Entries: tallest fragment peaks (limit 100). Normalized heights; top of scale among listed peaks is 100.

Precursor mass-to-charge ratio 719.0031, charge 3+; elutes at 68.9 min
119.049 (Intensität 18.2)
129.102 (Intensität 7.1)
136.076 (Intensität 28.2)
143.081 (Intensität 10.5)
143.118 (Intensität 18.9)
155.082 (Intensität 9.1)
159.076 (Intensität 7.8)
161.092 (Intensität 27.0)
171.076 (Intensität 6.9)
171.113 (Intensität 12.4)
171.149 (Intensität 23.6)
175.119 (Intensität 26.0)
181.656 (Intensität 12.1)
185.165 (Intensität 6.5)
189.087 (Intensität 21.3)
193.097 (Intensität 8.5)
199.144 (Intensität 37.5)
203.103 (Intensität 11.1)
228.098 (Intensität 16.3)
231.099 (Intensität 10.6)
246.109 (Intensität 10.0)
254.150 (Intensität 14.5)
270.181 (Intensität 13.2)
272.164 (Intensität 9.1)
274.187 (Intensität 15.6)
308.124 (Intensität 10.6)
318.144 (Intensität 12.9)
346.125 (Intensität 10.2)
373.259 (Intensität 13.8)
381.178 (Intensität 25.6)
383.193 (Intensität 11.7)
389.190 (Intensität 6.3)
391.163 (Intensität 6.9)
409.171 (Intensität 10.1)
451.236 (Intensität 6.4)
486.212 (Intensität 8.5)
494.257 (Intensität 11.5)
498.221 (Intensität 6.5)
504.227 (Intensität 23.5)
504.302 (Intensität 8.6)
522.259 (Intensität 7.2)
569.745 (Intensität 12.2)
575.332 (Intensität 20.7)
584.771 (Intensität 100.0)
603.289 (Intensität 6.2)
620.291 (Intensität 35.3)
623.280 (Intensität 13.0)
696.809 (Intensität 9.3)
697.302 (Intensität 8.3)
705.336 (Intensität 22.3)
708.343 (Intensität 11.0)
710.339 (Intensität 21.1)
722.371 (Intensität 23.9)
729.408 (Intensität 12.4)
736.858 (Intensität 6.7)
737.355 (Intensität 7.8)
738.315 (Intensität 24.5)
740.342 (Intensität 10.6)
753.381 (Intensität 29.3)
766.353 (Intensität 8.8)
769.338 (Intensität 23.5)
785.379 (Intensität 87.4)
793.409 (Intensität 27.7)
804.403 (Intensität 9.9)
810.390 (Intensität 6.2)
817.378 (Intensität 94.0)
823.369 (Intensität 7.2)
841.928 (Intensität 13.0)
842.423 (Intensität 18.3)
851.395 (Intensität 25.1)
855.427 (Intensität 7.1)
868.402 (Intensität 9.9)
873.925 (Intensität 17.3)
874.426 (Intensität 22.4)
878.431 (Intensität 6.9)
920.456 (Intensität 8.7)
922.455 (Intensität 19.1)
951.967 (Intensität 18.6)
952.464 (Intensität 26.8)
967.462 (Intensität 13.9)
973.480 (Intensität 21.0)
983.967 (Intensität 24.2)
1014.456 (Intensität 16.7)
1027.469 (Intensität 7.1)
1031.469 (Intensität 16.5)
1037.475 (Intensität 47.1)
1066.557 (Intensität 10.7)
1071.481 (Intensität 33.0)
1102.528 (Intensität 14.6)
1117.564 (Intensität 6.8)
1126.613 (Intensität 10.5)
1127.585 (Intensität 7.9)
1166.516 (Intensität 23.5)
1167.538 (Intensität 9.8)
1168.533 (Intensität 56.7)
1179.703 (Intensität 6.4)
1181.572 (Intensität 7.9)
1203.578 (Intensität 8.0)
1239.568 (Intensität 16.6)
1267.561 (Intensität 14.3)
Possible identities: {"TSGYLPGPHDVYVSM[Oxidation]NM[Oxidation]VR": 0.99}
Mods: oxidation on M15 and oxidation on M17
Molecular formula: C93H143N25O30S2
Mass error: +0.0 ppm
Intensity explained: 39%
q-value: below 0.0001
From protein: Transcription termination factor Rho (rho, P9WHF3)
Protein's organism: Mycobacterium tuberculosis
Measured neutral mass: 2153.987 Da
Peak assignments: 817.378 (y14++), 785.379 (y14-CH4SO++), 136.076 (Imm-Y), 161.092 (a2), 952.464 (y17-CH4SO++ isotope), 175.119 (y1), 381.178 (a4), 983.967 (y17++), 504.227 (b10-H2O++), 769.338 (y6), 874.426 (y15++ isotope), 705.336 (y6-CH4SO), 189.087 (b2), 951.967 (y17-CH4SO++), 873.925 (y15++), 1031.469 (y8), 228.098 (b3-H2O), 274.187 (y2), 967.462 (y8-CH4SO), 623.280 (y10++), 708.343 (y12-CH4SO++), 308.124 (SGY internal), 740.342 (y12++), 409.171 (b4), 246.109 (b3), 804.403 (y7-CH4SO), 868.402 (y7), 1181.572 (y10-CH4SO), 737.355 (b14++), 522.259 (b5), 1027.469 (y18++), 171.076 (b2-H2O), 391.163 (b4-H2O), 603.289 (PGPHDV internal)

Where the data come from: Species: Mycobacterium tuberculosis H37Rv. Protease used: trypsin. Spectrometer: Orbitrap Eclipse.